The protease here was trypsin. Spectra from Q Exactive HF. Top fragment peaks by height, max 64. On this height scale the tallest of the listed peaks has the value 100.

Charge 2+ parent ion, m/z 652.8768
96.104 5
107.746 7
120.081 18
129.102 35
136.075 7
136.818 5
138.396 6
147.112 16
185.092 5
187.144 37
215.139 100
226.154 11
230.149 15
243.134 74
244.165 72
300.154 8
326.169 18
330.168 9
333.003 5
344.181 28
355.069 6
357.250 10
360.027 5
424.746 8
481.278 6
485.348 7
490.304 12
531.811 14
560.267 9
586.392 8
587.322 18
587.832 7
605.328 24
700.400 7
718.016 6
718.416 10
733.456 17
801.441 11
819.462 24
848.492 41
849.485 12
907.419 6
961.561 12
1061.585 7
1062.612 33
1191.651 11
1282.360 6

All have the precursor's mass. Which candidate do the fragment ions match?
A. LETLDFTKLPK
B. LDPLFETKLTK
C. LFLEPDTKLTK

The answer is A. The number of matched b and y ions is 15 for A, 4 for B and 2 for C.

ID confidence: very high
Assigned peaks: 147.11 = y1 | 244.17 = y2 | 357.25 = y3 | 485.35 = y4 | 586.39 = y5 | 733.46 = y6 | 848.49 = y7 | 424.75 = y7 2+ | 961.56 = y8 | 1062.61 = y9 | 531.81 = y9 2+ | 1191.65 = y10 | 243.13 = b2 | 344.18 = b3 | 1061.59 = b9 | 129.10 = y1-H2O | 226.15 = y2-H2O | 587.32 = y10-H2O 2+ | 326.17 = b3-H2O | 215.14 = a2 | 230.15 = internal TK | 330.17 = internal TLD | 490.30 = internal FTKL | 120.08 = F immonium